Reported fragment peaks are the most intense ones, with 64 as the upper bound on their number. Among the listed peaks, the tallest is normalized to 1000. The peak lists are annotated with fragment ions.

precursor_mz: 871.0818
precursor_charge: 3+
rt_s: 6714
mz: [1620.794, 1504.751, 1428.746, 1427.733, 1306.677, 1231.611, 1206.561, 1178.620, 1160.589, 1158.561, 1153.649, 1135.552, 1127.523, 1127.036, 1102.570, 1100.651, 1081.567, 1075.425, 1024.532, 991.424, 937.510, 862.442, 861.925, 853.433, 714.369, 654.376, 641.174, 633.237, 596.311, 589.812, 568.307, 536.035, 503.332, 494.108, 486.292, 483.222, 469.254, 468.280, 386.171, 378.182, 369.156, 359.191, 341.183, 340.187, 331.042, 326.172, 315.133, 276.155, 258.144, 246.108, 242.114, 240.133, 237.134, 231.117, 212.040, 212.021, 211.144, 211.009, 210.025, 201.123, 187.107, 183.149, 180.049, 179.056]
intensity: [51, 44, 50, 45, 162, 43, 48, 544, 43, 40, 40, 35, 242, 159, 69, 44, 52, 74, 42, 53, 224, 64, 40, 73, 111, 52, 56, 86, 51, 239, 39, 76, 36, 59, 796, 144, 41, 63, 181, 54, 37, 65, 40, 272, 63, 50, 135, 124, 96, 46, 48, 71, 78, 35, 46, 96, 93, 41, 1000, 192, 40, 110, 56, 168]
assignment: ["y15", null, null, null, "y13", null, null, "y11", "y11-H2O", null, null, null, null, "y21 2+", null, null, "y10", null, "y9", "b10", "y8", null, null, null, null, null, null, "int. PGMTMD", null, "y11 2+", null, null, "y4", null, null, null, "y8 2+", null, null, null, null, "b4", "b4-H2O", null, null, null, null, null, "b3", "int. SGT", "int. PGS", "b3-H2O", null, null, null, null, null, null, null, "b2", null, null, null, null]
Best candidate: LSGTPGMTMDWQGAPGSPSSYTVKR (90%)
Elemental formula: C112H175N31O37S2
Calculated monoisotopic mass: 2610.2207 Da
Mass error: +1.1 ppm
Matched intensity: 31%
Bond coverage: 10 of 24
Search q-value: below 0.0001
Observed mass: 2610.224 Da
Stretches of unproven order: L1-S2, P5-D10, W11-Q12, G13-A14, P18-Y21, T22-R25

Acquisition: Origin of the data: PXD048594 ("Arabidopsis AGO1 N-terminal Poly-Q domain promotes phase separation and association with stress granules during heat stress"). The sample was sourced from Arabidopsis thaliana. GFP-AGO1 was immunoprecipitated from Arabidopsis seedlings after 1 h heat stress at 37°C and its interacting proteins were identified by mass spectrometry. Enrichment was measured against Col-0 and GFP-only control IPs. Sample details: material: seedlings, GFP immunoprecipitate. The proteins underwent trypsin digestion. Instrument for these spectra: Q Exactive Plus.